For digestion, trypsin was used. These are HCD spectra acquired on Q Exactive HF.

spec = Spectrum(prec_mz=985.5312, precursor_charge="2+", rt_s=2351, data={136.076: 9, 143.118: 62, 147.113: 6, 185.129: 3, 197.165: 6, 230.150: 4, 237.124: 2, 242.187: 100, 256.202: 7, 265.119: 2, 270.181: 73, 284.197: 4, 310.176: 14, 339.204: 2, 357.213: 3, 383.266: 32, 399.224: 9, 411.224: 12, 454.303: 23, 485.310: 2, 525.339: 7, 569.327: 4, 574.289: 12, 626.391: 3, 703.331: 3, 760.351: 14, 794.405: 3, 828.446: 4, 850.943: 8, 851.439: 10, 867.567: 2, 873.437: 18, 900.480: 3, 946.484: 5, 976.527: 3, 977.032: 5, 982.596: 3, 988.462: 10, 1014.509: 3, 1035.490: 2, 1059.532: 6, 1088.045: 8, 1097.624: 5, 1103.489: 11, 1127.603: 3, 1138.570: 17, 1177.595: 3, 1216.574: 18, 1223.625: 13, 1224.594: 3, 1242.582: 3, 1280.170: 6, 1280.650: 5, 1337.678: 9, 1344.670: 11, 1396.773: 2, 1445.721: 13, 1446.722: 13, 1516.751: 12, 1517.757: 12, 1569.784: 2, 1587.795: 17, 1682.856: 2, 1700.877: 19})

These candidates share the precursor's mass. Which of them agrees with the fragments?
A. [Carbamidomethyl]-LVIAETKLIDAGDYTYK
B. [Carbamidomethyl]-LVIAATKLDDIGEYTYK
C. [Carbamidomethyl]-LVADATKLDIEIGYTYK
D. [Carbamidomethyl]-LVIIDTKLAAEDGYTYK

Final answer: B, [Carbamidomethyl]-LVIAATKLDDIGEYTYK. Count of matched b and y ions: 14 for A, 27 for B, 11 for C and 12 for D.

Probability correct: 0.85
Assignments: imm Y at 136.076, a1 at 143.118, y1 at 147.113, internal IA at 185.129, internal TK at 230.150, internal YT-CO at 237.124, a2 at 242.187, internal YT at 265.119, b2 at 270.181, internal VIA at 284.197, y2 at 310.176, internal KLD at 357.213, b3 at 383.266, y3 at 411.224, b4 at 454.303, b5 at 525.339, y4 at 574.289, b6 at 626.391, y5 at 703.331, y6 at 760.351, y14++ at 794.405, y15++ at 850.943, y15++ M+1 at 851.439, b8 at 867.567, y7 at 873.437, y16++ at 900.480, parent-H2O++ at 976.527, parent-H2O++ M+1 at 977.032, b9 at 982.596, y8 at 988.462, b10 at 1097.624, y9 at 1103.489, y10 at 1216.574, y11 at 1344.670, b13 at 1396.773, y12 at 1445.721, y12 M+1 at 1446.722, y13 at 1516.751, y13 M+1 at 1517.757, y14-H2O at 1569.784, y14 at 1587.795, y15-H2O at 1682.856, y15 at 1700.877